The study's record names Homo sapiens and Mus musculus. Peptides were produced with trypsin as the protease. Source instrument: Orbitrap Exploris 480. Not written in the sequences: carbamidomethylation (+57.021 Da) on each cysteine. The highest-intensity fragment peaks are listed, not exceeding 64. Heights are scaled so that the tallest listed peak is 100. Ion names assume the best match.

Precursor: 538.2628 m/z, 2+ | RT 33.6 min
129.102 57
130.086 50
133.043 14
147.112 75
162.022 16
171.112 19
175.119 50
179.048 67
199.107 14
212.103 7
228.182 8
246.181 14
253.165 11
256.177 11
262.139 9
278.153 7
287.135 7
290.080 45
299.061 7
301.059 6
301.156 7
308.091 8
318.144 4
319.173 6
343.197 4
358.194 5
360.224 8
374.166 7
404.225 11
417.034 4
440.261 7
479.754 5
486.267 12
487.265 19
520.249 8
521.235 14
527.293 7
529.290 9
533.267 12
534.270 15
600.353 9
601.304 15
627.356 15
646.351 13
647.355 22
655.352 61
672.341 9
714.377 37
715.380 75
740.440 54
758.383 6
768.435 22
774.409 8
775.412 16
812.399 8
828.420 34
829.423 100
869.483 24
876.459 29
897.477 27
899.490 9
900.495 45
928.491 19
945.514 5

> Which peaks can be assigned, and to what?
imm(C(cam)) = 133.04; y(1) = 179.05; a(2) = 228.18; b(2) = 256.18; y(2)-H2O = 290.08; y(2) = 308.09; b(6)-H2O 2+ = 319.17; b(4) = 440.26; b(5) = 527.29; a(6) = 627.36; b(6) = 655.35; a(7) = 740.44; b(7) = 768.44; a(8) = 869.48; b(8) = 897.48

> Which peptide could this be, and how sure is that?
RVPSSQIEC
Assignment confidence: confident, 99%
Likely co-fragmented peptide: TPTQLEGATR, charge 2, m/z 537.28; its peaks: y(1) = 175.12; b(2) = 199.11; y(4) = 404.23; y(5) = 533.27; y(6) = 646.35; y(7) = 774.41